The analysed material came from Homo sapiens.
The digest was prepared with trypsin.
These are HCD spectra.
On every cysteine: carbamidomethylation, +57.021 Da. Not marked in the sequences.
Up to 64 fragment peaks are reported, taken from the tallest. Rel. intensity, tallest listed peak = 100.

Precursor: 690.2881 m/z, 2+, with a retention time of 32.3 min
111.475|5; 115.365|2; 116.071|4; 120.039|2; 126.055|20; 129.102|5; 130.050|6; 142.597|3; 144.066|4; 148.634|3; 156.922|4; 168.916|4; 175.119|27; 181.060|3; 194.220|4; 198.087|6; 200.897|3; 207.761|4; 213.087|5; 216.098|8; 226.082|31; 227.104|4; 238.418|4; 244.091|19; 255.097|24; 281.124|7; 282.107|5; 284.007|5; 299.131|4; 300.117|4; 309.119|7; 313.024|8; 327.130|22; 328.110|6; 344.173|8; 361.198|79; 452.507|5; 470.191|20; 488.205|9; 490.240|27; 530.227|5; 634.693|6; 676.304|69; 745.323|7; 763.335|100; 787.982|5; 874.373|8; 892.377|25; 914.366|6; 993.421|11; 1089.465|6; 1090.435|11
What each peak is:
y1 +R: 175.119
y2 +W: 361.198
y3 +E: 490.240
y5 +GE: 676.304
y6 +S: 763.335
y7 +E: 892.377
y8 +T: 993.421
b1 +(+42.01)-T: 144.066
y2-17: 344.173
y6-18: 745.323
y7-18: 874.373
y9-18: 1089.465
y9-17: 1090.435
b2-18: 255.097
b4-18: 470.191
a1: 116.071
internal NT-18: 198.087
internal NT: 216.098
internal EN-18: 226.082
internal EN: 244.091
Sequences that fit:
  (+42.01)-TENTESGEEWR - almost certain
Molecular formula: C56H82N16O25
Calculated monoisotopic mass: 1378.5637 Da
Mass error: -1.5 ppm
Share of listed intensity explained: 73%
Bond coverage: 8 of 10
Source protein: Signal-transducing adaptor protein 1 (STAP1, Q9ULZ2)
Species: Homo sapiens
Order not shown by the fragments: E2-N3, G7-E8